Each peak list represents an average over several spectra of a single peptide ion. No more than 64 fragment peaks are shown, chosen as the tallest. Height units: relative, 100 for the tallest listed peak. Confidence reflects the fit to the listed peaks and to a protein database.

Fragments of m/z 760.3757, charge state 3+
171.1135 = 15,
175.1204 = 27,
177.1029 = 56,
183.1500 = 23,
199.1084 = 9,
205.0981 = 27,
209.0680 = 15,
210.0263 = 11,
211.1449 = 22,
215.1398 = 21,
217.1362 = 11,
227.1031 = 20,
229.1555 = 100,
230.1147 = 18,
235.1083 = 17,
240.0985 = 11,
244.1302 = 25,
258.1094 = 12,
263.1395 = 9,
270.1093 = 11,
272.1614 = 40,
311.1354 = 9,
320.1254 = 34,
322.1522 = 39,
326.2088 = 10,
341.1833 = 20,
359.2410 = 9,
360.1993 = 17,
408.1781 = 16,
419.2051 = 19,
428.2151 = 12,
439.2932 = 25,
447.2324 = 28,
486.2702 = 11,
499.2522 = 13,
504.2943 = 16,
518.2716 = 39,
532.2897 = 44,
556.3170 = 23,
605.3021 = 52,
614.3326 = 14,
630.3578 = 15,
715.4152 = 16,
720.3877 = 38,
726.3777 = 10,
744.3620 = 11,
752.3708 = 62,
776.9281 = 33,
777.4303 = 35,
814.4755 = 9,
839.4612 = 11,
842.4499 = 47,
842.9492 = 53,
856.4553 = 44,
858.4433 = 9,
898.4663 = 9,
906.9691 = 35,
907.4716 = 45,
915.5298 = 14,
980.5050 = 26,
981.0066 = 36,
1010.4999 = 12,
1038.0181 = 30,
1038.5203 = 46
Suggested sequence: GFDFEMINVDRVPEAAEALR
Conf.: 0.99
Modifications: none; Formula: C100H155N27O32S; Monoisotopic mass: 2278.1052 Da; Share of listed intensity explained: 41%; Backbone bonds with an ion: 11 of 19; From protein: Glutaredoxin-like protein NrdH (nrdH, P0AC65)
Marked peaks: y1 (175.1204); a2 (177.1029); b2 (205.0981); b3 (320.1254); y3 (359.2410); y10(2+) (556.3170); y6 (630.3578); y13(2+) (720.3877); y14(2+) (776.9281); y14(2+) M+1 (777.4303); y15(2+) (842.4499); y15(2+) M+1 (842.9492); y8 (856.4553); y16(2+) (906.9691); y16(2+) M+1 (907.4716); y17(2+) (980.5050); y17(2+) M+1 (981.0066); y18(2+) (1038.0181); y18(2+) M+1 (1038.5203)

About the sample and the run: The sample analysed here came from Escherichia coli. Fragmentation = HCD.